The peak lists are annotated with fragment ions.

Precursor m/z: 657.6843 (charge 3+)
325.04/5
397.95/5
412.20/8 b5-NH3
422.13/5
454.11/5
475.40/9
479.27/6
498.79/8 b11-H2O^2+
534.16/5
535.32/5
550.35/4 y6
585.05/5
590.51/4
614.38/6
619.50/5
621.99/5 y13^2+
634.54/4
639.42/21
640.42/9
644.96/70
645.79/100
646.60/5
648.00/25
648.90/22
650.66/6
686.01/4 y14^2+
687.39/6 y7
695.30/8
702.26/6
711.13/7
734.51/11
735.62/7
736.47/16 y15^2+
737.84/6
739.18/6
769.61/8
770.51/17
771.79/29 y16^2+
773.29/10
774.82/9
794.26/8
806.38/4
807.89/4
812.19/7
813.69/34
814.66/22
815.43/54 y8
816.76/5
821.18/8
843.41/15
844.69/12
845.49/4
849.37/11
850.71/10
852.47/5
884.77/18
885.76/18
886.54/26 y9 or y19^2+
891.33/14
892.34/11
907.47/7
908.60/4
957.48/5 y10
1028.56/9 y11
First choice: QAAASATQTIAAAQHAASAPK[+6.0201]
Assignment confidence: 99%
Other possibilities: none close
Molecular formula: C76[13C]6H137N27O29; Calculated mass: 1970.0277 Da; Mass error: +1.7 ppm; Cleavages seen: 9 of 20; From protein: Talin-1 (Tln1, P26039); Organism: Mus musculus; Precursor neutral mass: 1970.031 Da; Order not shown by the fragments: Q1-S5, T9-I10, A16-K21

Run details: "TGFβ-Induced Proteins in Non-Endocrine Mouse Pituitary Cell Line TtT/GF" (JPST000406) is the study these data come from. Material from Mus musculus was analysed. The study asks which proteins are induced by TGFβ in the mouse pituitary cell line TtT/GF, which has folliculostellate and pericyte-like properties. SILAC was used: vehicle-treated cells in light medium were mixed with heavy-labelled cells treated with TGFβ or with the TGFβ receptor I inhibitor SB431542, in three experiments, with fractionated samples measured twice. The sample: strain: TtT/GF; material: cultured cells; silac mix: vehicle (light) and TGFβ (heavy); fraction: fraction 20. Proteolysis was carried out with trypsin. Which instrument? LTQ Orbitrap. The fragment scans are low resolution (about ±0.5 m/z).